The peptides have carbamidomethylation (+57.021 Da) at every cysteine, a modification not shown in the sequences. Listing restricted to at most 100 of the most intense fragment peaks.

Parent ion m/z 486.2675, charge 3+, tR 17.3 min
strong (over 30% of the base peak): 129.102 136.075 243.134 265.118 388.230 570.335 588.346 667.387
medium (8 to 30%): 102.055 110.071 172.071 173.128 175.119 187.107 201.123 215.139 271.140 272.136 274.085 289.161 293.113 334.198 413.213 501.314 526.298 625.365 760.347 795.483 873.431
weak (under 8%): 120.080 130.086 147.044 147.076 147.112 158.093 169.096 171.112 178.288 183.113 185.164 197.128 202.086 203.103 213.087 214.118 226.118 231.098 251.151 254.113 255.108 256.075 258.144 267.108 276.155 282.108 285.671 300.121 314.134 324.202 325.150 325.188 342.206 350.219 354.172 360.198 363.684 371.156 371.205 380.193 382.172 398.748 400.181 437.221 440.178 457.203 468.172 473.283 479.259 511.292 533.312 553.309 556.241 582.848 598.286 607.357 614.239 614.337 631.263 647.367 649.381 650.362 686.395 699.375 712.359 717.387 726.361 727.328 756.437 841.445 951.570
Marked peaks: y1 +R 175.119; y3 +GQ 360.198; y4 +I 473.283; y5 +P 570.335; y5²⁺ 285.671; y6 +P 667.387; y6²⁺ 334.198; y7 +K 795.483; y9 +GV 951.570; y10²⁺ +N 533.312; y11²⁺ +V 582.848; y12²⁺ +E 647.367; b2 +YE 293.113; y1-NH3 158.093; y5-NH3 553.309; y6-NH3 650.362; a2 265.118; internal VNG 271.140; internal EVNG 400.181; imm E 102.055; imm Y 136.075
Peptide: YEVNGVKPPIGQR - 99%
Chemical formula: C65H105N19O19
Calculated mass: 1455.7834 Da
Share of listed intensity explained: 41%
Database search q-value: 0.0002
Observed mass: 1455.781 Da
Order taken from the database: G5-V6, G11-Q12

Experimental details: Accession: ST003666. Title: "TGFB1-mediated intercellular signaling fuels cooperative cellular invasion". The sample derives from Homo sapiens. Conditioned media from leader and follower cultures; label-free LC-MS/MS proteomics on Orbitrap Fusion Lumos, searched against human UniProtKB/Swiss-Prot. Digestion was done with trypsin. Tandem mass spectra were obtained on Thermo Orbitrap Fusion Lumos Tribrid by means of HCD fragmentation.